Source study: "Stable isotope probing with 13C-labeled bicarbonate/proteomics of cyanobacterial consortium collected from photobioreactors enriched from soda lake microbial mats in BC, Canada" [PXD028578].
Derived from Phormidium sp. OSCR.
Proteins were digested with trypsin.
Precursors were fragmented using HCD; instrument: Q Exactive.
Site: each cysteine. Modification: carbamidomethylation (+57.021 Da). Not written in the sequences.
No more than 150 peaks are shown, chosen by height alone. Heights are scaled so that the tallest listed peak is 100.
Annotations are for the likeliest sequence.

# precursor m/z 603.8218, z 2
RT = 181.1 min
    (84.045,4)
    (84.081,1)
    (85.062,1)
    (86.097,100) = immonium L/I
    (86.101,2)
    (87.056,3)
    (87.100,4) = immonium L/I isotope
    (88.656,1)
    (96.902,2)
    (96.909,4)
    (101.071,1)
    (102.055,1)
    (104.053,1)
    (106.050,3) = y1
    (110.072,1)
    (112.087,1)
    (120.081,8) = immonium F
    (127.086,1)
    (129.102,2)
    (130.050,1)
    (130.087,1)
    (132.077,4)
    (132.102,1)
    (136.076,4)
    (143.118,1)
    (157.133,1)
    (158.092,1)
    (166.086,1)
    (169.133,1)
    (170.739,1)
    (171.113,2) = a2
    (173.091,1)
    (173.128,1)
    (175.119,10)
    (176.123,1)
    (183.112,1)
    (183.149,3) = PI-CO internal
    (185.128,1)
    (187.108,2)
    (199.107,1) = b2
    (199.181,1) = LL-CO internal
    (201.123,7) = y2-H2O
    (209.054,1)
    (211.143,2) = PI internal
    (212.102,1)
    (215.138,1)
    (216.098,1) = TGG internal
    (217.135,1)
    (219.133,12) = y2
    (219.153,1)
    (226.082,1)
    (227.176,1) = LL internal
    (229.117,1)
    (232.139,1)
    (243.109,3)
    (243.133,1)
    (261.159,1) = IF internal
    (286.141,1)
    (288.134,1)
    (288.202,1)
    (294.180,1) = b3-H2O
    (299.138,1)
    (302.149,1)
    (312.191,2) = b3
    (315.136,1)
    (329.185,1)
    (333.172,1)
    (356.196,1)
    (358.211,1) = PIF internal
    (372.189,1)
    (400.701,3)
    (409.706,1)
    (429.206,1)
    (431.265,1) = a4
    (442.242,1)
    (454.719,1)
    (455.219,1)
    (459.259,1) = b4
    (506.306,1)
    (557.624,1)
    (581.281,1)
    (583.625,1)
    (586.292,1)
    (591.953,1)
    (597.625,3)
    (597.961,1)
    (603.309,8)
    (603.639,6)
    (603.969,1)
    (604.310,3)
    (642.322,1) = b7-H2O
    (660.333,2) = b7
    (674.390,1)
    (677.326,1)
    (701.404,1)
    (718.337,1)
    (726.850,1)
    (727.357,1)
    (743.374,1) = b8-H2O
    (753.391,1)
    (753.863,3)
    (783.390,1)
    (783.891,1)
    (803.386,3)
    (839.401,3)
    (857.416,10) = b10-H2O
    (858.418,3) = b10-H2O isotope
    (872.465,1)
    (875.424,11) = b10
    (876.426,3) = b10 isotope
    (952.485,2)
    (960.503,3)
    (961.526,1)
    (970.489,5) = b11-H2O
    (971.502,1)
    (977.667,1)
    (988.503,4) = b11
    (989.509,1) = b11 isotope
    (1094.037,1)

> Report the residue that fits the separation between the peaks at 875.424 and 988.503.
Peak-to-peak difference 113.079; matches leucine or isoleucine (L/I), residue mass 113.084.

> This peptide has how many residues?
Peptide length = 13 residues.

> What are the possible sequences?
1. TPIFGGSTGGLLS (confidence 99%)

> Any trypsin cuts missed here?
None.

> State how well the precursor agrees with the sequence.
Error -0.1 ppm vs. calculated m/z 603.8219.